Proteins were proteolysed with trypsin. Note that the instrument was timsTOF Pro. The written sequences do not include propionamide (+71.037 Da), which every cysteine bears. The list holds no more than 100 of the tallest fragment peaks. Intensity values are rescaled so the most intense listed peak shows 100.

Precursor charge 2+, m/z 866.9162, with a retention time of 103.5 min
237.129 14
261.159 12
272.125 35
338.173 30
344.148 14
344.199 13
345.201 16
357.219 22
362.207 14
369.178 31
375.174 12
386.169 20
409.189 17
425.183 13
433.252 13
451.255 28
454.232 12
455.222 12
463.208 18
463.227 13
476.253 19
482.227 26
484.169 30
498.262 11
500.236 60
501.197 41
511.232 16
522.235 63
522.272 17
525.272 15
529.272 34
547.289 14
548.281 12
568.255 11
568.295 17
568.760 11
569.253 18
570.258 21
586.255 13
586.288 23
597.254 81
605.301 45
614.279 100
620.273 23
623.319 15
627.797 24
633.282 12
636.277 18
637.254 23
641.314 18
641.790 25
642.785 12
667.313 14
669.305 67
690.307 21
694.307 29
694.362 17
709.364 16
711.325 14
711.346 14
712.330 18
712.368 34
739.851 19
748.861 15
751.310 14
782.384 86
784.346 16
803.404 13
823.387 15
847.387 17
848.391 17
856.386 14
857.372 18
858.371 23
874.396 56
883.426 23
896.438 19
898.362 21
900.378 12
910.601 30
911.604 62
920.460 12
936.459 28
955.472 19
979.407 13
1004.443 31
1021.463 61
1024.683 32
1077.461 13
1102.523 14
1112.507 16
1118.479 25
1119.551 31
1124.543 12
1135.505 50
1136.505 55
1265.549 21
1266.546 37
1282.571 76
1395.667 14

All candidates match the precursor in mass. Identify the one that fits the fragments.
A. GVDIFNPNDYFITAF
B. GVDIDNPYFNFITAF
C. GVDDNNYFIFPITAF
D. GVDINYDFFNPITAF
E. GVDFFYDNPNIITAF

B, which is GVDIDNPYFNFITAF. How many b and y ions match? 6 for A, 13 for B, 6 for C, 5 for D and 5 for E.

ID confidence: almost certain, 99%
Peak annotations: b6 at 614.28 | int. PYFNFI at 782.38 | b6-NH3 at 597.25 | b11 at 1282.57 | int. PYFNF at 669.31 | int. NPYF at 522.24 | b9 at 1021.46 | b5 at 500.24 | b8 at 874.40 | b10 isotope at 1136.51 | b10 at 1135.51 | b3 at 272.13 | y6 at 712.37 | b9-NH3 at 1004.44 | y9 at 1119.55 | y3 at 338.17 | b7-NH3 at 694.31 | y4 at 451.26 | b5-H2O at 482.23 | b10-NH3 at 1118.48 | a6 at 586.29 | b11-NH3 at 1265.55 | int. NFIT at 476.25 | b8-NH3 at 857.37 | int. FNFI at 522.27 | y6-H2O at 694.36 | int. FNF at 409.19 | int. FIT at 362.21 | int. DID at 344.15 | b12 at 1395.67 | b7 at 711.33 | b8-H2O at 856.39 | y9-NH3 at 1102.52 | int. FIT-H2O at 344.20 | int. YFN at 425.18